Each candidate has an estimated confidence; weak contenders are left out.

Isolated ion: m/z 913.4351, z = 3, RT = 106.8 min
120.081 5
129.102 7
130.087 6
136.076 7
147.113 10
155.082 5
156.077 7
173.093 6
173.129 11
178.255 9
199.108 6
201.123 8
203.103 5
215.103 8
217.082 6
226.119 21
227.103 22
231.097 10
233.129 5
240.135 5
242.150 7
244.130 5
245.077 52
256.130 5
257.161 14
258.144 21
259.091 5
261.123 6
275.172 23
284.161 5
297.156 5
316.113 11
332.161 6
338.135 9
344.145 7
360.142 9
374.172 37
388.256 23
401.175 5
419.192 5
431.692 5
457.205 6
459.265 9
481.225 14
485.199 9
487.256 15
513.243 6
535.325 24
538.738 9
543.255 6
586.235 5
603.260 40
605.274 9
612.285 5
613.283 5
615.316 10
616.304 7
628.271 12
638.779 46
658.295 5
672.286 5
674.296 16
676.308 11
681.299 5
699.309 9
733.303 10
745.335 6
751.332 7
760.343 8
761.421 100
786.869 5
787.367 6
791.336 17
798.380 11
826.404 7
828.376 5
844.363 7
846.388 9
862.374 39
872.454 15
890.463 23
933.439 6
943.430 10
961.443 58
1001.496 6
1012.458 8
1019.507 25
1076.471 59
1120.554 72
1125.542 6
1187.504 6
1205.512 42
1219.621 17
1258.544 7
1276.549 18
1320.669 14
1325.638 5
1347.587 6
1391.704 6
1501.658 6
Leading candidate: PYASWADAVDEAAATVTEEPEFIQK - weak, 55%; else YPASWADAVDEAAATVTEEPEFIQK - very weak, 20%
The peaks leave doubt about the order of one residue pair.
Measured neutral mass: 2737.283 Da
Fragment matches (top candidate):
ion	m/z
Imm-F	120.081
y1-H2O	129.102
y1-NH3	130.087
Imm-Y	136.076
y1	147.113
int. AT-H2O	155.082
int. AT	173.093
int. TV-CO	173.129
int. EP-CO	199.108
int. TV	201.123
int. TE-CO	203.103
int. VD	215.103
int. DE-CO	217.082
int. AAT-H2O	226.119
int. EP	227.103
int. TE	231.097
a2	233.129
int. IQ	242.150
int. AAT	244.130
int. DE	245.077
y2-H2O	257.161
y2-NH3	258.144
int. EE	259.091
b2	261.123
y2	275.172
int. DEA	316.113
b3	332.161
int. VDE	344.145
int. TEE	360.142
int. PEF	374.172
y3	388.256
b4	419.192
int. PEFI	487.256
y4	535.325
b5	605.274
int. PEFIQ	615.316
b6-H2O	658.295
b6	676.308
y6	761.421
b7	791.336
b8-H2O	844.363
b8	862.374
y7-H2O	872.454
y7	890.463
b9-H2O	943.430
b9	961.443
y8-H2O	1001.496
y8	1019.507
b10	1076.471
y9	1120.554
b11-H2O	1187.504
b11	1205.512
y10	1219.621
b12-H2O	1258.544
b12	1276.549
y11	1320.669
b13	1347.587
y12	1391.704
b15-H2O	1501.658

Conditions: Biological source: Moorella thermoacetica ATCC 39073. The sample: strain: ATCC 39073. The sample was digested using trypsin. Which instrument and fragmentation? Orbitrap Fusion Lumos and HCD.